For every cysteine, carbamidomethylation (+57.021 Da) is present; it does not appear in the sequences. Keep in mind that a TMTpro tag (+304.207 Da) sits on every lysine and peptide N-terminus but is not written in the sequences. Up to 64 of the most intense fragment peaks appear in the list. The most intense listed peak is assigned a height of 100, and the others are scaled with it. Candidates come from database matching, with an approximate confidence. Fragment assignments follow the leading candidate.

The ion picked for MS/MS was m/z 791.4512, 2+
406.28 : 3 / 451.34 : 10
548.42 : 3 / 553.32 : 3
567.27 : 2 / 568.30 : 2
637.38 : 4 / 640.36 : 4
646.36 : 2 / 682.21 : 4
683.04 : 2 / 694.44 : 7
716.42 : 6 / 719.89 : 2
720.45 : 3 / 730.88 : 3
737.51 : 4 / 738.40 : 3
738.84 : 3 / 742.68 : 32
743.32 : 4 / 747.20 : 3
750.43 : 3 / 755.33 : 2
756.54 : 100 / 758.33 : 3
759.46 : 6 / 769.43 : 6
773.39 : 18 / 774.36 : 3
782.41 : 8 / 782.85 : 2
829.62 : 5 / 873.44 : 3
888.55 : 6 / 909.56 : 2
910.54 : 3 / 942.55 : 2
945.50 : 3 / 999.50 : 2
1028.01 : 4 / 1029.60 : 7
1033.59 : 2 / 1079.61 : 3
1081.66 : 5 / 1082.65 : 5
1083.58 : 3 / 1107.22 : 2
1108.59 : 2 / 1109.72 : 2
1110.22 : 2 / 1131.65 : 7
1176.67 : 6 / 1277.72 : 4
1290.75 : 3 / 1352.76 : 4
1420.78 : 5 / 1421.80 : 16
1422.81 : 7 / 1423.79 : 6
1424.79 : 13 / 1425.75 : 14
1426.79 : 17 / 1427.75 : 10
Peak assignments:
451.34,y1
782.41,precursor-H2O^2+
1029.60,y6
694.44,y3
1131.65,b7
769.43,b4-H2O
1176.67,y7
759.46,a4
888.55,b5
640.36,b3
637.38,y2
553.32,b2
945.50,b6
406.28,b1
942.55,y5
Proposed peptide: TFSFTGWK
Estimated confidence: high
Competing matches: nothing close
Modified residues: only the fixed ones | Molecular formula: C64[13C]14H114N12[15N]4O18 | Error: +1.9 ppm | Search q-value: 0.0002 | Neutral mass: 1580.888 Da | Stretches of unproven order: F4-T5

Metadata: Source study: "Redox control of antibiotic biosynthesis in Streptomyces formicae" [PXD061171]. The material is from Streptomyces formicae. For digestion, trypsin was used. The fragmentation method was CID, and the measurements were made on Orbitrap Eclipse. Fragment m/z values are accurate only to about 0.5.